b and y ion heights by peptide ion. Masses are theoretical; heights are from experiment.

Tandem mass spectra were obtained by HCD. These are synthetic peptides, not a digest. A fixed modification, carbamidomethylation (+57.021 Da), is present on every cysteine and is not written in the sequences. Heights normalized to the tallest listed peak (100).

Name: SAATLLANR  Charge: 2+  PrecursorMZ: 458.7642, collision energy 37
(159.076 91) [b2]
(175.119 45) [y1]
(230.114 24) [b3]
(237.145 1) [y4^2]
(289.162 12) [y2]
(293.687 2) [y5^2]
(331.161 7) [b4]
(360.199 56) [y3]
(444.245 2) [b5]
(473.283 100) [y4]
(586.367 70) [y5]
(687.415 68) [y6]
(758.452 60) [y7]
(829.489 2) [y8]

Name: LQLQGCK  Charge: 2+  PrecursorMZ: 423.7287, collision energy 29
(147.113 43) [y1]
(242.150 50) [b2]
(307.143 85) [y2]
(364.165 23) [y3]
(492.223 18) [y4]
(605.308 100) [y5]
(733.366 20) [y6]

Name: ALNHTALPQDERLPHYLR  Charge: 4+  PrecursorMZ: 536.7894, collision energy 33
(175.119 13) [y1]
(185.128 4) [b2]
(288.203 3) [y2]
(318.859 2) [y7^3]
(361.873 5) [y8^3]
(451.266 12) [y3]
(475.253 57) [y11^3]
(477.785 5) [y7^2]
(512.948 2) [y12^3]
(531.272 2) [b10^2]
(536.627 11) [y13^3]
(537.278 44) [b5]
(542.307 37) [y8^2]
(565.297 2) [b15^3]
(588.325 5) [y4]
(599.820 37) [y9^2]
(608.315 31) [b6]
(615.995 5) [y15^3]
(654.010 3) [y16^3]
(663.849 32) [y10^2]
(673.844 3) [b12^2]
(685.378 6) [y5]
(712.376 100) [y11^2]
(721.399 23) [b7]
(730.386 6) [b13^2]
(768.918 6) [y12^2]
(804.436 7) [y13^2]
(854.960 6) [y14^2]

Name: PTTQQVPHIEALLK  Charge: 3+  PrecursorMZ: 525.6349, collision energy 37
(147.113 100) [y1]
(187.144 14) [y3^2]
(199.108 37) [b2]
(260.197 28) [y2]
(412.255 40) [y7^2]
(444.318 14) [y4]
(445.230 44) [b8^2]
(460.782 29) [y8^2]
(556.273 32) [b5]
(566.293 30) [b10^2]
(601.812 39) [b11^2]
(655.341 16) [b6]
(686.445 23) [y6]
(920.556 92) [y8]
(1019.625 14) [y9]